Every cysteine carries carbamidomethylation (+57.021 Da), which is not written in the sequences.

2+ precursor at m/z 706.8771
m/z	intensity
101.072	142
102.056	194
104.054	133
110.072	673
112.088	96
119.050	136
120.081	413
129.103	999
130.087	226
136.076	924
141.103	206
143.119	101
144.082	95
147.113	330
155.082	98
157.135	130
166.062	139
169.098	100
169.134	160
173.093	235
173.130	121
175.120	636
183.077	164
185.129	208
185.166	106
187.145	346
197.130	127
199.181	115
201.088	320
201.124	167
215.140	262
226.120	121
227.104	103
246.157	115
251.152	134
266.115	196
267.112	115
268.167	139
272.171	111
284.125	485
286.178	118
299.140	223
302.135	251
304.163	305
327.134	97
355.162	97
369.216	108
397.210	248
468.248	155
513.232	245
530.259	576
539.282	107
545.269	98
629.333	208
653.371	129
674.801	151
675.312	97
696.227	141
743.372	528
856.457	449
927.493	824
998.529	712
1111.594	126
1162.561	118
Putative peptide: EATLAAINVPEER
ID confidence: 99%
Next best: none
Mods: none
Theoretical neutral mass: 1411.7307 Da
Precursor mass error: +6.3 ppm
Backbone bonds with an ion: 10 of 12
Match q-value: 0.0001
Observed mass: 1411.740 Da
Order not shown by the fragments: E1-A2, P10-E11
Assigned peaks: 927.493 is y8; 998.529 is y9; 175.120 is y1; 530.259 is y4; 743.372 is y6; 284.125 is b3-H2O; 856.457 is y7; 187.145 is internal TL-CO; 201.088 is b2; 304.163 is y2; 215.140 is internal TL; 302.135 is b3; 397.210 is b4-H2O; 513.232 is y4-NH3; 173.093 is a2; 185.129 is internal LA; 629.333 is y5; 102.056 is a1; 183.077 is b2-H2O; 169.134 is internal VP-CO; 468.248 is b5-H2O; 268.167 is internal ATL-H2O; 157.135 is internal LA-CO; 197.130 is internal VP; 286.178 is internal ATL; 539.282 is b6-H2O; 227.104 is internal PE; 112.088 is imm(R-NH3)

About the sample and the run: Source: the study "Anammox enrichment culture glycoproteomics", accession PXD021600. Organisms in this study: Candidatus Kuenenia stuttgartensis and Candidatus Brocadia sapporoensis. Sample conditions: material: enrichment culture biomass. Digestion of the proteins employed trypsin. Instrument: Q Exactive; fragmentation: HCD.